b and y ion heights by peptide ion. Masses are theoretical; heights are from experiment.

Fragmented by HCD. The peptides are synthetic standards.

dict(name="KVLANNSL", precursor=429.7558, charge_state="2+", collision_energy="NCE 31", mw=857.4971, moz=[132.102, 219.134, 228.171, 333.177, 341.255, 412.292, 526.335, 640.378, 727.410], ab=[100, 62, 16, 17, 61, 38, 50, 59, 29], annotation=["y1", "y2", "b2", "y3", "b3", "b4", "b5", "b6", "b7"])

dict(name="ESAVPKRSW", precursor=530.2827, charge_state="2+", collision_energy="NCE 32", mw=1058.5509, moz=[205.097, 217.082, 288.119, 337.193, 386.727, 422.245, 428.238, 448.230, 465.761, 576.325, 673.378, 772.446, 843.484, 855.468], ab=[9, 4, 17, 17, 3, 2, 9, 3, 5, 4, 100, 7, 7, 2], annotation=["y1", "b2", "b3", "y5 2+", "y6 2+", "y7 2+", "b8 2+", "y3", "y8 2+", "y4", "y5", "y6", "y7", "b8"])

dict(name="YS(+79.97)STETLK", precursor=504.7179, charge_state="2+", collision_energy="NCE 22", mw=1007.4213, moz=[147.113, 260.197, 331.069, 361.245, 490.287, 591.335, 678.367, 845.365], ab=[34, 11, 55, 23, 11, 22, 100, 77], annotation=["y1", "y2", "b2", "y3", "y4", "y5", "y6", "y7"])

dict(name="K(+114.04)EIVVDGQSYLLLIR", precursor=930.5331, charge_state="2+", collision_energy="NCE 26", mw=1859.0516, moz=[175.119, 288.203, 372.188, 401.287, 485.272, 514.371, 584.340, 627.455, 638.867, 683.409, 744.943, 790.519, 798.436, 855.457, 877.551, 983.516, 1005.609, 1062.631, 1070.548, 1177.658, 1233.611, 1276.726, 1346.695, 1375.794, 1459.779, 1488.878, 1572.863, 1617.921, 1685.947], ab=[10, 7, 37, 14, 64, 11, 61, 7, 2, 55, 1, 7, 20, 3, 18, 10, 8, 47, 3, 100, 4, 98, 6, 70, 9, 45, 5, 5, 5], annotation=["y1", "y2", "b2", "y3", "b3", "y4", "b4", "y5", "y11 2+", "b5", "y13 2+", "y6", "b6", "b7", "y7", "b8", "y8", "y9", "b9", "y10", "b10", "y11", "b11", "y12", "b12", "y13", "b13", "y14", "b14"])

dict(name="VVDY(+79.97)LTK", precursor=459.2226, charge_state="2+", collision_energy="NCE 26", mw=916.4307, moz=[147.113, 199.144, 248.160, 314.171, 361.245, 409.688, 604.274, 719.301, 818.370], ab=[5, 17, 6, 1, 2, 6, 6, 100, 36], annotation=["y1", "b2", "y2", "b3", "y3", "y6 2+", "y4", "y5", "y6"])

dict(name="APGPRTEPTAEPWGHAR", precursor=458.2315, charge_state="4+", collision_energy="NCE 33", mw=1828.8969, moz=[169.097, 175.119, 192.111, 220.622, 226.119, 246.156, 313.662, 342.170, 355.185, 362.188, 374.521, 383.215, 403.711, 426.709, 440.236, 454.235, 462.228, 489.754, 512.752, 535.602, 554.275, 554.610, 561.278, 580.320, 602.801, 626.316, 709.363, 723.369, 831.411, 852.411, 907.463, 923.448, 978.500, 1024.496, 1107.543], ab=[14, 17, 6, 7, 5, 12, 5, 2, 3, 77, 6, 14, 2, 2, 95, 21, 5, 2, 2, 2, 2, 4, 7, 3, 2, 46, 11, 100, 2, 9, 13, 8, 4, 5, 2], annotation=["b2", "y1", "y3 2+", "y4 2+", "b3", "y2", "y5 2+", "y9 3+", "b7 2+", "y6 2+", "y10 3+", "y3", "b8 2+", "y7 2+", "y4", "b9 2+", "y8 2+", "b10 2+", "y9 2+", "y14 3+", "b11 2+", "y15 3+", "y10 2+", "b6", "b12 2+", "y5", "b7", "y6", "y15 2+", "y7", "b9", "y8", "b10", "y9", "b11"])

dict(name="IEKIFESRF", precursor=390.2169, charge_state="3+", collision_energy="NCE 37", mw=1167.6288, moz=[166.086, 243.134, 322.187, 343.169, 371.229, 409.219, 463.758, 484.313, 538.262, 685.330, 798.414], ab=[18, 2, 3, 2, 17, 56, 2, 2, 72, 100, 75], annotation=["y1", "b2", "y2", "y5 2+", "b3", "y3", "y7 2+", "b4", "y4", "y5", "y6"])

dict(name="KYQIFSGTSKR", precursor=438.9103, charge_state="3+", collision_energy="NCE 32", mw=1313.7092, moz=[175.119, 195.627, 246.150, 274.661, 292.166, 303.214, 318.177, 390.246, 391.711, 420.224, 448.253, 491.294, 512.283, 533.308, 548.315, 593.814, 635.347, 680.377, 782.416, 824.430, 895.500], ab=[17, 3, 6, 7, 5, 6, 13, 24, 7, 21, 3, 18, 4, 47, 52, 4, 100, 7, 38, 2, 17], annotation=["y1", "y3 2+", "y4 2+", "y5 2+", "b2", "y2", "y6 2+", "y3", "y7 2+", "b3", "y8 2+", "y4", "y9 2+", "b4", "y5", "y10 2+", "y6", "b5", "y7", "b7", "y8"])

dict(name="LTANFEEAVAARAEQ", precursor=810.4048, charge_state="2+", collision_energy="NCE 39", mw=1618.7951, moz=[147.076, 215.139, 276.119, 286.176, 347.156, 400.219, 503.257, 547.287, 574.294, 645.331, 744.400, 815.437, 944.480, 1046.515, 1073.522, 1117.552, 1220.591, 1334.634, 1405.671, 1473.733, 1506.718], ab=[44, 37, 2, 3, 3, 10, 24, 8, 32, 88, 60, 100, 89, 4, 80, 7, 44, 22, 20, 4, 3], annotation=["y1", "b2", "y2", "b3", "y3", "b4", "y4", "b5", "y5", "y6", "y7", "y8", "y9", "b10", "y10", "b11", "y11", "y12", "y13", "b14", "y14"])

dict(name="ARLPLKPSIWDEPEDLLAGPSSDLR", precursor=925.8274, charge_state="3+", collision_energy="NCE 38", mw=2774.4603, moz=[175.119, 228.146, 288.203, 341.230, 388.761, 403.230, 488.819, 490.262, 551.366, 577.294, 639.372, 674.347, 679.461, 703.893, 731.368, 802.405, 863.546, 874.454, 915.489, 976.630, 1028.573, 1143.600, 1162.709, 1272.643, 1277.736, 1369.696, 1406.779, 1498.738, 1613.765], ab=[24, 17, 100, 12, 3, 3, 2, 2, 25, 4, 9, 17, 43, 3, 49, 54, 3, 5, 29, 7, 22, 11, 2, 5, 18, 23, 10, 4, 4], annotation=["y1", "b2", "y2", "b3", "b7 2+", "y3", "b9 2+", "y4", "b5", "y5", "b11 2+", "y6", "b6", "b12 2+", "y7", "y8", "b8", "b15 2+", "y9", "b9", "y10", "y11", "b10", "y12", "b11", "y13", "b12", "y14", "y15"])

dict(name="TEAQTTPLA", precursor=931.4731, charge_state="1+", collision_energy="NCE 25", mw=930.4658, moz=[231.098, 300.192, 302.135, 401.239, 430.193, 502.287, 531.241, 630.346, 632.289, 701.383, 729.341, 842.425], ab=[11, 54, 9, 33, 30, 10, 17, 7, 100, 7, 2, 16], annotation=["b2", "y3", "b3", "y4", "b4", "y5", "b5", "y6", "b6", "y7", "b7", "b8"])

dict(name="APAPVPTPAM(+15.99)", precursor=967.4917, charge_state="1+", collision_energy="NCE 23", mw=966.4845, moz=[334.143, 436.255, 532.244, 533.308, 634.356, 728.365, 799.402, 802.446, 896.455], ab=[15, 12, 100, 2, 31, 40, 13, 12, 3], annotation=["y3", "b5", "y5", "b6", "b7", "y7", "y8", "b9", "y9"])